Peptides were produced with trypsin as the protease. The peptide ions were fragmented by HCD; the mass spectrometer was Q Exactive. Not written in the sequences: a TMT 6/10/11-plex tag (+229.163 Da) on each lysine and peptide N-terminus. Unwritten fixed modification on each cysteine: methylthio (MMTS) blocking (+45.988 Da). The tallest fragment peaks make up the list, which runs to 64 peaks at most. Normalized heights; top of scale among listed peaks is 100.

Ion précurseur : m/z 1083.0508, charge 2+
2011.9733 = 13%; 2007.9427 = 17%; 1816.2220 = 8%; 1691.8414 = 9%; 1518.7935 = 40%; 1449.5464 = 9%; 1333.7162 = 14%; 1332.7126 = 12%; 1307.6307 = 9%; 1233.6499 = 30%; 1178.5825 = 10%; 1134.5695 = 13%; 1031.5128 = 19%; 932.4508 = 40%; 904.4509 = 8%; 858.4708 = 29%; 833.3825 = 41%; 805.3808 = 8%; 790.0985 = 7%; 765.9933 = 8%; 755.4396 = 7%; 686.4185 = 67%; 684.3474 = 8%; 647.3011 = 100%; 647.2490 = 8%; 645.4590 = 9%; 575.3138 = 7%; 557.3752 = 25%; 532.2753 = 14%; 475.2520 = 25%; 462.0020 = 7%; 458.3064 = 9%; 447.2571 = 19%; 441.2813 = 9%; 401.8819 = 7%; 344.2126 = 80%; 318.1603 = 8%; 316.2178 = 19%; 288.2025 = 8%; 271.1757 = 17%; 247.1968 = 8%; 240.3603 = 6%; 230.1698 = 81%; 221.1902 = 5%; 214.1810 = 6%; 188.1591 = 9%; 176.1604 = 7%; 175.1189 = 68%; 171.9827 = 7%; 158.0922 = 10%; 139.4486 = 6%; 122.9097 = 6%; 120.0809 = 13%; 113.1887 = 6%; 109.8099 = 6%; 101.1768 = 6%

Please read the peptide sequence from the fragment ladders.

Neutral mass 2164.087 Da (precursor m/z 1083.0508, 2+).

From a start of water plus a proton (19.018), the y ions read from the C-terminal end:
y1 175.1189: +156.1011 = R
y2 288.2025: +113.0836 = L/I
y4 458.3064: +170.1039 = a gap that may be A + V, or G + L/I (this step gives no order)
y5 557.3752: +99.0688 = V
y6 686.4185: +129.0433 = E
y8 858.4708: +172.0523 = a gap that may be D + G (this step gives no order)
y10 1134.5695: +276.0987 = a gap that may be E + F (this step gives no order)
y11 1233.6499: +99.0804 = V
y12 1332.7126: +99.0627 = V
y13 1518.7935: +186.0809 = W
Difference between MH+ and the last y ion: 646.30 = residues left unassigned

b series, reading in from the N-terminus, initial value a proton (1.007):
b1 344.2126: +343.2053 = N with the terminal +229.16
b2 475.2520: +131.0394 = M
b3 532.2753: +57.0233 = G
b4 647.3011: +115.0258 = D
b5 833.3825: +186.0814 = W
b6 932.4508: +99.0683 = V
b7 1031.5128: +99.0620 = V
b8 1178.5825: +147.0697 = F
b9 1307.6307: +129.0482 = E

These steps get as far as NMGDWVVFE{172.0523}EV{170.1039}LR, leaving the gaps open. L stands for leucine or isoleucine, which have the same mass.

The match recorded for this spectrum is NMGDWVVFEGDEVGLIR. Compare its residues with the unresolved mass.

- GD: calculated 172.048, observed 172.0523
- GL: calculated 170.106, observed 170.1039
Calculated mass 2164.083 Da; observed 2164.087 Da.

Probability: 0.99
Marked peaks:
y1 +R 175.1189
y2 +I 288.2025
y4 +GL 458.3064
y5 +V 557.3752
y6 +E 686.4185
y8 +GD 858.4708
y10 +FE 1134.5695
y11 +V 1233.6499
y12 +V 1332.7126
y13 +W 1518.7935
b1 +N 344.2126
b2 +M 475.2520
b3 +G 532.2753
b4 +D 647.3011
b5 +W 833.3825
b6 +V 932.4508
b7 +V 1031.5128
b8 +F 1178.5825
b9 +E 1307.6307
y1-NH3 158.0922
y2-NH3 271.1757
y4-NH3 441.2813
a1 316.2178
a2 447.2571
a5 805.3808
a6 904.4509
imm F 120.0809
tag ion 230.1698
y12 isotope 1333.7162